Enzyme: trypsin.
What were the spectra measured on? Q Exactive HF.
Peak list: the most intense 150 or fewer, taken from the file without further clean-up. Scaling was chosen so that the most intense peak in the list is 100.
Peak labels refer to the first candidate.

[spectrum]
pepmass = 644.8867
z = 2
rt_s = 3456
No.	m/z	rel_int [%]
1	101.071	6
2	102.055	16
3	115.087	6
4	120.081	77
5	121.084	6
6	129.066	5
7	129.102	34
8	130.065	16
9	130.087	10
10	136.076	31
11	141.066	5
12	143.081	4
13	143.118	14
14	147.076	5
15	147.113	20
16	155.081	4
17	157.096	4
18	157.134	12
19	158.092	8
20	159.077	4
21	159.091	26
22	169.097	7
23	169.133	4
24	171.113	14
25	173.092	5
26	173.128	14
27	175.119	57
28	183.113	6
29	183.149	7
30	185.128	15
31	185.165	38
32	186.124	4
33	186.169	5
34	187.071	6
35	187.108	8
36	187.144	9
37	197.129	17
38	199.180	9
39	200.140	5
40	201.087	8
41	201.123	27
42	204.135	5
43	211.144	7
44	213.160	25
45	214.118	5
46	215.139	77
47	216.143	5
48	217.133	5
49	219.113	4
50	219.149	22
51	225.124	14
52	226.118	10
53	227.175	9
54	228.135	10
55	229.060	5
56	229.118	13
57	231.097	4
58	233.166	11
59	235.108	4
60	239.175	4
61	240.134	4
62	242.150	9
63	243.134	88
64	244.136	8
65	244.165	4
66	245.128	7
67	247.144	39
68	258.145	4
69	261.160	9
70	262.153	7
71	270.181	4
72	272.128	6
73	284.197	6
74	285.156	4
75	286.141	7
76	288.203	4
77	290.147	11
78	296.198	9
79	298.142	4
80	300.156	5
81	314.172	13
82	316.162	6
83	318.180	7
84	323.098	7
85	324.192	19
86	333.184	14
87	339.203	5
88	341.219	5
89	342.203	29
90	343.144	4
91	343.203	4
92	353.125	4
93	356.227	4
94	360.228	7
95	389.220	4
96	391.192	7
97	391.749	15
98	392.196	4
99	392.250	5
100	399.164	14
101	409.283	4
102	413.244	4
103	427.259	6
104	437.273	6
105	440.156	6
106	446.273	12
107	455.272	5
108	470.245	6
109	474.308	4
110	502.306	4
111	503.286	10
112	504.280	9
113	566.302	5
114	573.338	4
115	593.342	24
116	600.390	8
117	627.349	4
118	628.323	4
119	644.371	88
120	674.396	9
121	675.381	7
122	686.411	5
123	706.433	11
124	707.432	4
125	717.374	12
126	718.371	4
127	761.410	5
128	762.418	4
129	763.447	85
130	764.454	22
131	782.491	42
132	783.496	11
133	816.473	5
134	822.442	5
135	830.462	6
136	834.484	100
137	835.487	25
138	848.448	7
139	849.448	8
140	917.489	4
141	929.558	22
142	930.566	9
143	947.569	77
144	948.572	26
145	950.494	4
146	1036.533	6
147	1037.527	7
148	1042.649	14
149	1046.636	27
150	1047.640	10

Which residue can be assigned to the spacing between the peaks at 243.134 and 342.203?
Gap 99.069: valine (V), residue mass 99.068.

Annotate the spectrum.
{"175.12": "y1 +R", "262.15": "y2 +S", "446.27": "y4 +IA", "593.34": "y5 +F", "706.43": "y6 +L", "763.45": "y7 +G", "834.48": "y8 +A", "947.57": "y9 +L", "1046.64": "y10 +V", "243.13": "b2 +EL", "342.20": "b3 +V", "158.09": "y1-NH3", "245.13": "y2-NH3", "316.16": "y3-NH3", "816.47": "y8-H2O", "929.56": "y9-H2O", "225.12": "b2-H2O", "324.19": "b3-H2O", "437.27": "b4-H2O", "102.06": "a1", "215.14": "a2", "101.07": "int(AG-CO)", "129.07": "int(AG)", "141.07": "int(AS-H2O)", "143.12": "int(GL-CO)", "157.13": "int(LA-CO)", "159.08": "int(AS)", "171.11": "int(GL)", "185.13": "int(LA)", "185.17": "int(LV-CO)", "213.16": "int(LV)", "233.17": "int(LF-CO)", "242.15": "int(LAG)", "261.16": "int(LF)", "284.20": "int(VLA)", "318.18": "int(GLF)", "341.22": "int(VLAG)", "389.22": "int(AGLF)", "120.08": "immonium F", "121.08": "immonium F M+1", "186.17": "int(LV-CO) M+1", "216.14": "a2 M+1", "244.14": "b2 M+1", "343.20": "b3 M+1", "707.43": "y6 M+1", "764.45": "y7 M+1", "835.49": "y8 M+1", "930.57": "y9-H2O M+1", "948.57": "y9 M+1", "1047.64": "y10 M+1"}

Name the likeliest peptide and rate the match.
ELVLAGLFIASR, 99%

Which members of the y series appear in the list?
y1, y2, y4, y5, y6, y7, y8, y9 and y10.

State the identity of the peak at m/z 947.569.
That's y9 at m/z 947.569, in other words the last 9 residues (LAGLFIASR), charge 1+.